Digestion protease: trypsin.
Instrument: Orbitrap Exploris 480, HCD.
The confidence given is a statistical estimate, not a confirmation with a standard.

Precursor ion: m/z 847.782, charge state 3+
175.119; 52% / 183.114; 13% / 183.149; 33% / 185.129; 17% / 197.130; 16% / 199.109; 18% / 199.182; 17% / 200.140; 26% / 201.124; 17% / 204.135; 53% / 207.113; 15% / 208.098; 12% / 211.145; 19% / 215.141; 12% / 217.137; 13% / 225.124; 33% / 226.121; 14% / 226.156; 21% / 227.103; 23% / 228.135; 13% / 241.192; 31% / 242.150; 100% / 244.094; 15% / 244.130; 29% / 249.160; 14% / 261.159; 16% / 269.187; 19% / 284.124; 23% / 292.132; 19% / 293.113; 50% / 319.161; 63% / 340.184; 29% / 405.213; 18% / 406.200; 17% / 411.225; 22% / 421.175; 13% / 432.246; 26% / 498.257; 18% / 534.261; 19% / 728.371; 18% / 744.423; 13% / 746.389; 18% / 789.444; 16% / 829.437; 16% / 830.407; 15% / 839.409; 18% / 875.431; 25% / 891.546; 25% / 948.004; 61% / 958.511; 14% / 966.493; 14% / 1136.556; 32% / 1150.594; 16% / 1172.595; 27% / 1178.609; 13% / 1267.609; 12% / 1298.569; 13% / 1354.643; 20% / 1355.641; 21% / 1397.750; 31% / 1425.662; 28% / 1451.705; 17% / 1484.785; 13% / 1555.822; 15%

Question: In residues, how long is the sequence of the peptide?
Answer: 22 residues.

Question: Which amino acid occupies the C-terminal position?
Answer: Lysine, written K.

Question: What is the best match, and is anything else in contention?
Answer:
* IQYEIPIEASPKPTVEWQIN[Deamidated]GK (99%)

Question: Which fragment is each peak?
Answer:
* 242.150 = b(2)
* 319.161 = y(3)
* 948.004 = y(17)++
* 204.135 = y(2)
* 225.124 = b(2)-NH3
* 1397.750 = y(12)
* 1172.595 = y(10)
* 432.246 = y(4)
* 875.431 = y(7)
* 411.225 = internal PIEA
* 534.261 = b(4)
* 405.213 = b(3)
* 498.257 = internal PIEAS
* 746.389 = y(6)
* 406.200 = internal YEI
* 1150.594 = y(20)++
* 1555.822 = y(14)
* 1484.785 = y(13)
* 421.175 = internal QYE